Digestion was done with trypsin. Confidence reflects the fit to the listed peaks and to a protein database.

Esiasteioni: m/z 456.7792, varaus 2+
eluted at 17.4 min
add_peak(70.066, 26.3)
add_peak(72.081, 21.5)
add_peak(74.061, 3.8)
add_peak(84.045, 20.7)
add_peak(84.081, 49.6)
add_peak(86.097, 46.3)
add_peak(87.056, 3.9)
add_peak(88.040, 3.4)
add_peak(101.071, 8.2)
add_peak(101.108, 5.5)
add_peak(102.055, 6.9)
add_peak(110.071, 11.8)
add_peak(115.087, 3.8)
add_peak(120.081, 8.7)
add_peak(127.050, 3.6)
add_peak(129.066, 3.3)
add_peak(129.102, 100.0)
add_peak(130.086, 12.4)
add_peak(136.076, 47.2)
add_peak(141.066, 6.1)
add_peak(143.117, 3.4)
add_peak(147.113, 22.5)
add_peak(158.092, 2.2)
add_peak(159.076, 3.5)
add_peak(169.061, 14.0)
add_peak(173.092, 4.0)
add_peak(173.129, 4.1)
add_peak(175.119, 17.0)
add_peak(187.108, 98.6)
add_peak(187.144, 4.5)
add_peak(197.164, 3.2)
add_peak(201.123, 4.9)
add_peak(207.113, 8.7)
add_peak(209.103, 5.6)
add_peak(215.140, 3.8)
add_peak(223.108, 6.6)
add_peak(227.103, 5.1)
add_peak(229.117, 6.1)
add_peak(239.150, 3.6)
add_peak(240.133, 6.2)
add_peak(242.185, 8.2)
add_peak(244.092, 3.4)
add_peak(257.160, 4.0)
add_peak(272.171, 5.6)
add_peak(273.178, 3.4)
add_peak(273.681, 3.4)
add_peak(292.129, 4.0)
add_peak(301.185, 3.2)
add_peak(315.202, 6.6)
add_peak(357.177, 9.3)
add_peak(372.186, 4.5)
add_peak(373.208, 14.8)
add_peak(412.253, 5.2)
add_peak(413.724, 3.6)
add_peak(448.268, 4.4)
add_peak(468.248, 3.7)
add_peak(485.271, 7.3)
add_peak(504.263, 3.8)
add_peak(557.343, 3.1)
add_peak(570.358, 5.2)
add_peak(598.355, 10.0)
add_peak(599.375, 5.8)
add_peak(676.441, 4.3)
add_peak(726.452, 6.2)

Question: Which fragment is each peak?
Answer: y2 +PA at 187.108, y3 +K at 315.202, b2 +KQ at 257.160, b3 +D at 372.186, b4 +I at 485.271, b5 +L at 598.355, b6 +K at 726.452, b7^2 +P at 412.253, b2-18 at 239.150, b2-17 at 240.133, b4-17 at 468.248, a1 at 101.108, a5 at 570.358, precursor-17^2 at 448.268, int QDI at 357.177, Imm-P at 70.066, Imm-Q-17 at 84.045, Imm-K-17 at 84.081, Imm-L/I at 86.097, Imm-D at 88.040, Imm-Q at 101.071

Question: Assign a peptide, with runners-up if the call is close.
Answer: KQDILKPA
Confidence in the match: almost certain
Alternatives: nothing close

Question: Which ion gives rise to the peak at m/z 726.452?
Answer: The peak at m/z 726.452 belongs to b6, i.e. the first 6 residues (KQDILK), charge 1+.

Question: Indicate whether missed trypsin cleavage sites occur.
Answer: 1 (after K1).